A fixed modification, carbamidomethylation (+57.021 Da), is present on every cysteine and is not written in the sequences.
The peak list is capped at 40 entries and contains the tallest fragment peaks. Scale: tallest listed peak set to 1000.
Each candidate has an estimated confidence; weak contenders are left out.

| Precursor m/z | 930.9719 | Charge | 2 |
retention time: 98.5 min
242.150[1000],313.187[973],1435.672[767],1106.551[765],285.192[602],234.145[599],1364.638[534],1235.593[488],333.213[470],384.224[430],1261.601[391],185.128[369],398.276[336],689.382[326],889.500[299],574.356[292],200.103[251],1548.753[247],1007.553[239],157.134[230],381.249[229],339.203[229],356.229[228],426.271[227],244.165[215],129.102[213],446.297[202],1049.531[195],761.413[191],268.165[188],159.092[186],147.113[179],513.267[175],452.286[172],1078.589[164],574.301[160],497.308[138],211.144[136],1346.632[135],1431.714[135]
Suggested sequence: LAGALAEEGCSLDQIVSK (secure)
Mods: only the fixed ones | Chemical formula: C78H133N21O29S | Theoretical neutral mass: 1859.9299 Da | Precursor error: -0.3 ppm | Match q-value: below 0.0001 | Source protein: Triokinase/FMN cyclase (tkfc, A0A8P4K830) | Taxon: Dicentrarchus labrax | Precursor neutral mass: 1859.929 Da | Residues the ladder does not order: L1-A2, S11-L12
Annotation:
- y1-H2O+, 129.102
- y1+, 147.113
- a2+, 157.134
- b2+, 185.128
- int AGA, 200.103
- y2+, 234.145
- b3+, 242.150
- a4+, 285.192
- b4+, 313.187
- y3+, 333.213
- a5+, 398.276
- b5+, 426.271
- y4+, 446.297
- b6+, 497.308
- y5+, 574.356
- y6+, 689.382
- y8+, 889.500
- y9+, 1049.531
- y10+, 1106.551
- y11+, 1235.593
- y12-H2O+, 1346.632
- y12+, 1364.638
- y13+, 1435.672
- y14+, 1548.753

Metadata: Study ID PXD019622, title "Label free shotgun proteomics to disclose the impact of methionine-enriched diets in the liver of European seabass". The sample is from Dicentrarchus labrax. Sample details: material: liver; time: 85 days of feeding. Proteolytic enzyme: trypsin. Instrument of acquisition: Q Exactive.